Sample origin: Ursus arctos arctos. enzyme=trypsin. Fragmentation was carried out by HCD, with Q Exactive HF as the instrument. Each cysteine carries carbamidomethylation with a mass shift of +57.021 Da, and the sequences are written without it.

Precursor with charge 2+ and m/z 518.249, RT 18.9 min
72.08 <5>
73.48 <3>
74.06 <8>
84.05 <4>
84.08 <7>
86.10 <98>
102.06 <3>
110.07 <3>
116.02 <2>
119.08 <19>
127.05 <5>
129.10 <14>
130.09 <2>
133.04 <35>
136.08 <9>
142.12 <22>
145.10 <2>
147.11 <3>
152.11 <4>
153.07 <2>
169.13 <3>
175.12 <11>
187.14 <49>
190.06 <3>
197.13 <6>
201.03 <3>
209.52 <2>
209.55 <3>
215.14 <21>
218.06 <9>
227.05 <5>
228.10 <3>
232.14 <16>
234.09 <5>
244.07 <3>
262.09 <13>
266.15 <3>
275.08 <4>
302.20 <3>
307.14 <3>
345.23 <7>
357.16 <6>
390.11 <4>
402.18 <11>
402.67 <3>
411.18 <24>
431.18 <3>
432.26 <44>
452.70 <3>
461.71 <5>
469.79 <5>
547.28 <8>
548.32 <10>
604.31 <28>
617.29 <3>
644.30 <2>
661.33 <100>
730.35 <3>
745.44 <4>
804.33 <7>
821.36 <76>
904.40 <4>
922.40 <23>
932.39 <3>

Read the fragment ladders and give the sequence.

The precursor is at m/z 518.249, its charge is 2+, and its neutral mass is 1034.483 Da.

y series from the C-terminal end, starting value H2O + H+ (19.018):
y1 175.12: +156.10 = R
y2 232.14: +57.02 = G
y3 345.23: +113.09 = L/I
y4 432.26: +87.03 = S
y5 547.28: +115.02 = perhaps D
y6 604.31: +57.03 = G
y7 661.33: +57.02 = G
y8 821.36: +160.03 = C(+57.02)
y9 922.40: +101.04 = T
Intact peptide (MH+) less the final y ion: 113.09 = L/I

Result: LTCGG(115.02 Da)SLGR, incomplete where a mass is shown. L is written for L/I.

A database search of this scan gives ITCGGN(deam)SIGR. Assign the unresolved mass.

Gap 115.02 -> N(deam) (115.027)
Total: 1034.481 Da calculated, 1034.483 Da from the precursor.

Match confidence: 99%
Ion assignments: 661.33 = y7+; 86.10 = imm. L/I; 821.36 = y8+; 187.14 = a2+; 432.26 = y4+; 133.04 = imm. C(cam); 604.31 = y6+; 411.18 = y8++; 922.40 = y9+; 215.14 = b2+; 232.14 = y2+; 262.09 = int(TC); 402.18 = y8-H2O++; 175.12 = y1+; 218.06 = int(CG); 547.28 = y5+; 74.06 = imm. T; 804.33 = y8-NH3+; 345.23 = y3+; 357.16 = b3-H2O+; 197.13 = b2-H2O+; 234.09 = int(TC-CO); 461.71 = y9++; 904.40 = y9-H2O+; 390.11 = int(CGGN(deam)); 275.08 = int(CGG); 402.67 = y8-NH3++; 244.07 = int(TC-H2O); 190.06 = int(CG-CO); 452.70 = y9-H2O++; 644.30 = y7-NH3+